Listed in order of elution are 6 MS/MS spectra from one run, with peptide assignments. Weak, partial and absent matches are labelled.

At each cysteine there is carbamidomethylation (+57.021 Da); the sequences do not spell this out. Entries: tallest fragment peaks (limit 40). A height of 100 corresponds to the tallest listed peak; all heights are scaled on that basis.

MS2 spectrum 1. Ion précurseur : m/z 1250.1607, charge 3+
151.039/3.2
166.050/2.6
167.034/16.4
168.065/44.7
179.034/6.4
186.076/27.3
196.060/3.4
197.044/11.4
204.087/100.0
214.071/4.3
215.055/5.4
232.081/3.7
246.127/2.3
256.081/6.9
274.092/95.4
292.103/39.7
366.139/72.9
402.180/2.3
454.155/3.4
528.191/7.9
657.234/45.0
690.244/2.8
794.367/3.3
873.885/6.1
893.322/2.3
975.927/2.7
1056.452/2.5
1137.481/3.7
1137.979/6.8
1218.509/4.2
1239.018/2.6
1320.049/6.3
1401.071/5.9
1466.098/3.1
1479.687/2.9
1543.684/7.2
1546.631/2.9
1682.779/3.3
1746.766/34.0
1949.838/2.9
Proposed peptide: unknown

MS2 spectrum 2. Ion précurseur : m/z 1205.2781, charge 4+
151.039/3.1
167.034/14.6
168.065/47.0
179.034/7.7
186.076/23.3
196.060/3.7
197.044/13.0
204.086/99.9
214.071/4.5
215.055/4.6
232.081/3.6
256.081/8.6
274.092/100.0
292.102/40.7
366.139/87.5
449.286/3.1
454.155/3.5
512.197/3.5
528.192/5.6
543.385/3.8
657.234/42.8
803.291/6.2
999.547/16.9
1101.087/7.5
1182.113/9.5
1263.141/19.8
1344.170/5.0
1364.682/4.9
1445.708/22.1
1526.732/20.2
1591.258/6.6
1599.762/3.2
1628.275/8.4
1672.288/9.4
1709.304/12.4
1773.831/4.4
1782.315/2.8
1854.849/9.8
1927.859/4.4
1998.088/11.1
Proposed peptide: no reliable match

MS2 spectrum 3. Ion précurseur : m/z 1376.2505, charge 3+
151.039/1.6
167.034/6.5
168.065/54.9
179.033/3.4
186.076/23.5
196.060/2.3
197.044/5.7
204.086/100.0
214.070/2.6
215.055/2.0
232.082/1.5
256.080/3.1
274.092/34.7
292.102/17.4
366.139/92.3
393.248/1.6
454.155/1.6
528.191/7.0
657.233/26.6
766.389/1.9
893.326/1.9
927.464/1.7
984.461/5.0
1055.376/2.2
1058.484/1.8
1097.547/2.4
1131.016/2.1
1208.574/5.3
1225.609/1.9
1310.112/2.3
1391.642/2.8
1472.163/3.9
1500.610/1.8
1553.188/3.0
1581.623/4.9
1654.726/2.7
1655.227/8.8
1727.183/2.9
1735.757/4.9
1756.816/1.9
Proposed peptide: TLN[Glycan:HexNAc4Hex5NeuAc1]QSSDELQLSMGNAMFVK (90%)
Chemical formula: C166H272N30O86S2
Order not fixed by the main ion series: T1-Q4, S5-L9, S12-M13, G14-M17, F18-K20
Identified fragments:
151.039/1.6 = ?
167.034/6.5 = ?
168.065/54.9 = HexNAc-2H2O oxonium
179.033/3.4 = ?
186.076/23.5 = HexNAc-H2O oxonium
196.060/2.3 = ?
197.044/5.7 = ?
204.086/100.0 = HexNAc oxonium
214.070/2.6 = ?
215.055/2.0 = ?
232.082/1.5 = ?
256.080/3.1 = ?
274.092/34.7 = NeuAc-H2O oxonium
292.102/17.4 = NeuAc oxonium
366.139/92.3 = HexHexNAc oxonium
393.248/1.6 = y3
454.155/1.6 = ?
528.191/7.0 = Hex2HexNAc oxonium
657.233/26.6 = HexHexNAcNeuAc oxonium
766.389/1.9 = y7
893.326/1.9 = ?
927.464/1.7 = ?
984.461/5.0 = y9
1055.376/2.2 = ?
1058.484/1.8 = ?
1097.547/2.4 = y10
1131.016/2.1 = ?
1208.574/5.3 = y11-NH3
1225.609/1.9 = y11
1310.112/2.3 = Y2++
1391.642/2.8 = ?
1472.163/3.9 = Y4++
1500.610/1.8 = ?
1553.188/3.0 = Y5++
1581.623/4.9 = ?
1654.726/2.7 = ?
1655.227/8.8 = ?
1727.183/2.9 = ?
1735.757/4.9 = ?
1756.816/1.9 = y16

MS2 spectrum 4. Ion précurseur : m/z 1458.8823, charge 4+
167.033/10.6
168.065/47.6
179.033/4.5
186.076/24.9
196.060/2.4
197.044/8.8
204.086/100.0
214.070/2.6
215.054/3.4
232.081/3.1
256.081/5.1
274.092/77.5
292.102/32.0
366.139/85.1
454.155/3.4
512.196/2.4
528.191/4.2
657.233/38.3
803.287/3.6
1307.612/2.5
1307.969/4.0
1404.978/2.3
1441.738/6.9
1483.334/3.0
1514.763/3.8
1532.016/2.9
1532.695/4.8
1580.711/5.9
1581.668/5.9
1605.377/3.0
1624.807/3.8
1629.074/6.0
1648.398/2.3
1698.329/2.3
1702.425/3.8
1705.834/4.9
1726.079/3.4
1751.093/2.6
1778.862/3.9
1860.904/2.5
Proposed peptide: no peptide assigned

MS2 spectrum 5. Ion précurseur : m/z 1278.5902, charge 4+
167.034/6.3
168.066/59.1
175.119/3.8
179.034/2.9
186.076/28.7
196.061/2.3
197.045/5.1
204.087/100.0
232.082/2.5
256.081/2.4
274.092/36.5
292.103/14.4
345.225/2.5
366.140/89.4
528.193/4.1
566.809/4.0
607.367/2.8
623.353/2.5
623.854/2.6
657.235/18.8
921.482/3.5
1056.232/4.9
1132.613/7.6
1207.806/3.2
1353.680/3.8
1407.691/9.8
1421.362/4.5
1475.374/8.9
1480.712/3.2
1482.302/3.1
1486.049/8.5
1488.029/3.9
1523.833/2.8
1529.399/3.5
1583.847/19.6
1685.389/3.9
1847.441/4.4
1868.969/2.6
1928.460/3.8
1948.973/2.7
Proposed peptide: LSLHRPALEDLLLGSEANLTCTLTGLR with an N-glycan of about 2148 Da, composition not settled (90%)
Identified fragments:
167.034/6.3 = ?
168.066/59.1 = HexNAc-2H2O oxonium
175.119/3.8 = y1
179.034/2.9 = ?
186.076/28.7 = HexNAc-H2O oxonium
196.061/2.3 = ?
197.045/5.1 = ?
204.087/100.0 = HexNAc oxonium
232.082/2.5 = ?
256.081/2.4 = ?
274.092/36.5 = NeuAc-H2O oxonium
292.103/14.4 = NeuAc oxonium
345.225/2.5 = y3
366.140/89.4 = HexHexNAc oxonium
528.193/4.1 = Hex2HexNAc oxonium
566.809/4.0 = b10++
607.367/2.8 = b5
623.353/2.5 = b11++
623.854/2.6 = b11++ isotope
657.235/18.8 = HexHexNAcNeuAc oxonium
921.482/3.5 = y8
1056.232/4.9 = Y1+++
1132.613/7.6 = b10
1207.806/3.2 = ?
1353.680/3.8 = ?
1407.691/9.8 = ?
1421.362/4.5 = ?
1475.374/8.9 = ?
1480.712/3.2 = ?
1482.302/3.1 = Y0++
1486.049/8.5 = ?
1488.029/3.9 = ?
1523.833/2.8 = ?
1529.399/3.5 = ?
1583.847/19.6 = Y1++
1685.389/3.9 = Y2++
1847.441/4.4 = Y4++
1868.969/2.6 = ?
1928.460/3.8 = Y5++
1948.973/2.7 = ?

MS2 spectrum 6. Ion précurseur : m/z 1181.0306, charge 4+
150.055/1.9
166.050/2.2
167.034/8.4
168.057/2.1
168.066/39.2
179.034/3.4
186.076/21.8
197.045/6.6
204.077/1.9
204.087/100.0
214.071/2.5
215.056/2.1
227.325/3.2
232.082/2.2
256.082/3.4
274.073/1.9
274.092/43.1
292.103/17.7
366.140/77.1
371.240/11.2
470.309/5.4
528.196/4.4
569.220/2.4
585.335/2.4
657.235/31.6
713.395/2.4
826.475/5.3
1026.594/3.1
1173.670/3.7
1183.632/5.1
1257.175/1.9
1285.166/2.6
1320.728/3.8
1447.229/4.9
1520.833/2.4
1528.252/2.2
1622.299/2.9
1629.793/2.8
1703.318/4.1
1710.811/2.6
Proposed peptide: VSNQTLSLFFTVLQDVPVR with an N-glycan of about 2556 Da, composition not settled, taking the precursor as the M+2 isotope peak (90%)
Identified fragments:
150.055/1.9 = ?
166.050/2.2 = ?
167.034/8.4 = ?
168.057/2.1 = ?
168.066/39.2 = HexNAc-2H2O oxonium
179.034/3.4 = ?
186.076/21.8 = HexNAc-H2O oxonium
197.045/6.6 = ?
204.077/1.9 = ?
204.087/100.0 = HexNAc oxonium
214.071/2.5 = ?
215.056/2.1 = ?
227.325/3.2 = ?
232.082/2.2 = ?
256.082/3.4 = ?
274.073/1.9 = ?
274.092/43.1 = ?
292.103/17.7 = ?
366.140/77.1 = HexHexNAc oxonium
371.240/11.2 = y3
470.309/5.4 = y4
528.196/4.4 = Hex2HexNAc oxonium
569.220/2.4 = ?
585.335/2.4 = y5
657.235/31.6 = ?
713.395/2.4 = y6
826.475/5.3 = y7
1026.594/3.1 = y9
1173.670/3.7 = y10
1183.632/5.1 = Y1++
1257.175/1.9 = ?
1285.166/2.6 = Y2++
1320.728/3.8 = y11
1447.229/4.9 = Y4++
1520.833/2.4 = y13
1528.252/2.2 = Y5++
1622.299/2.9 = ?
1629.793/2.8 = ?
1703.318/4.1 = ?
1710.811/2.6 = ?

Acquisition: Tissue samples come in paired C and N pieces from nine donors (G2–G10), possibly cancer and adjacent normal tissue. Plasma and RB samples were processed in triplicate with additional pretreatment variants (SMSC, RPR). Recorded for this sample: material: plasma. Proteolysis was carried out with trypsin. Peptide fragmentation: HCD.